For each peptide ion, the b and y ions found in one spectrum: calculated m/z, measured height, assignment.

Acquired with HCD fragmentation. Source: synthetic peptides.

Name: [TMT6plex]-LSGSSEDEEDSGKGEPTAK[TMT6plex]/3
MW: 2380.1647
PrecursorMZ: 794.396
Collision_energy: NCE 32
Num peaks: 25
323.210 3 y4++
343.254 19 b1
376.276 51 y1
416.242 3 y6++
430.286 12 b2
447.313 25 y2
480.290 3 y7++
487.308 9 b3
548.361 18 y3
574.340 16 b4
645.413 100 y4
661.372 14 b5
774.456 7 y5
790.414 19 b6
796.386 4 y13++
804.365 3 b14++
831.477 32 y6
905.441 46 b7
959.572 2 y7
1016.594 3 y8
1034.484 16 b8
1163.526 7 b9
1278.553 16 b10
1365.586 3 b11
1422.607 6 b12

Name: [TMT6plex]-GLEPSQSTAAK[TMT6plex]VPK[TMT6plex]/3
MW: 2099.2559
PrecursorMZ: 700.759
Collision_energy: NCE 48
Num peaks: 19
287.192 60 b1
376.276 31 y1
400.276 48 b2
473.328 100 y2
529.318 82 b3
536.368 1 y6++
572.397 9 y3
586.892 1 y7++
626.371 4 b4
713.403 9 b5
764.940 3 b11++
786.480 2 y11++
814.475 1 b12++
841.462 7 b6
928.494 5 b7
929.655 1 y4
1029.541 4 b8
1100.578 5 b9
1171.616 3 b10

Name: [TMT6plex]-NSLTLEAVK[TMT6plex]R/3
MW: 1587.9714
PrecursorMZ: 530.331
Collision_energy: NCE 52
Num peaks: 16
175.119 100 y1
266.692 2 y2++
344.213 47 b1
351.745 10 y4++
431.245 98 b2
472.808 2 y6++
532.377 4 y2
544.329 53 b3
645.377 48 b4
702.482 5 y4
758.461 13 b5
831.525 5 y5
887.504 16 b6
944.609 3 y6
958.541 5 b7
1045.657 3 y7

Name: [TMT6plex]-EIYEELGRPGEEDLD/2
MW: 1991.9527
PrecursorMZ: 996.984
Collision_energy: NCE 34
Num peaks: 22
247.129 2 y2
359.213 69 b1
472.297 37 b2
610.330 21 b8++
635.360 15 b3
687.367 2 b10++
751.888 11 b11++
764.403 21 b4
774.315 26 y7
816.409 11 b12++
873.923 100 b13++
893.445 28 b5
930.465 12 b14++
987.438 10 y9
1006.529 12 b6
1063.551 8 b7
1100.522 15 y10
1219.652 8 b8
1229.564 9 y11
1358.607 8 y12
1521.670 10 y13
1634.754 8 y14

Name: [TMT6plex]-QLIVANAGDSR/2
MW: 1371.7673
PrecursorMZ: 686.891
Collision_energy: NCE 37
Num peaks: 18
175.119 13 y1
262.151 100 y2
358.229 42 b1
434.199 2 y4
471.313 36 b2
505.237 3 y5
584.397 36 b3
619.279 3 y6
683.465 23 b4
690.317 10 y7
754.502 12 b5
789.385 14 y8
868.545 7 b6
902.469 12 y9
939.582 3 b7
996.604 1 b8
1015.553 15 y10
1111.631 11 b9

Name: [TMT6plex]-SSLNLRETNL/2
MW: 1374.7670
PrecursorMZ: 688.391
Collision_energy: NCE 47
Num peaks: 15
132.102 3 y1
246.145 6 y2
317.202 23 b1
347.193 1 y3
404.234 53 b2
450.777 10 b6++
515.298 5 b7++
517.318 54 b3
565.822 2 b8++
622.843 3 b9++
631.361 100 b4
744.445 21 b5
859.463 4 y7
972.547 3 y8
1059.579 3 y9

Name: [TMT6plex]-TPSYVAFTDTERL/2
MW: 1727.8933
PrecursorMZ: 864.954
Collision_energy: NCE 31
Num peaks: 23
288.203 14 y2
331.218 100 b1
417.246 3 y3
515.303 5 b3
518.293 46 y4
633.320 3 y5
678.366 10 b4
699.849 4 y12++
734.368 4 y6
777.434 16 b5
799.407 16 b12++
848.472 15 b6
881.436 8 y7
952.473 10 y8
995.540 6 b7
1051.542 6 y9
1096.588 3 b8
1211.615 15 b9
1214.605 3 y10
1301.637 3 y11
1312.662 1 b10
1398.690 49 y12
1441.705 2 b11

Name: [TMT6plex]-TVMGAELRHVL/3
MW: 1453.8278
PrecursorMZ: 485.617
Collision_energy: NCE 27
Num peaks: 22
132.102 3 y1
231.170 7 y2
319.211 6 y5++
331.218 2 b1
368.229 2 y3
383.732 3 y6++
419.251 2 y7++
430.286 13 b2
447.761 4 y8++
513.282 1 y9++
524.330 5 y4
544.310 20 b8++
561.327 4 b3
612.840 100 b9++
618.348 12 b4
637.414 7 y5
662.374 13 b10++
689.385 5 b5
766.457 5 y6
818.428 5 b6
837.494 1 y7
894.516 4 y8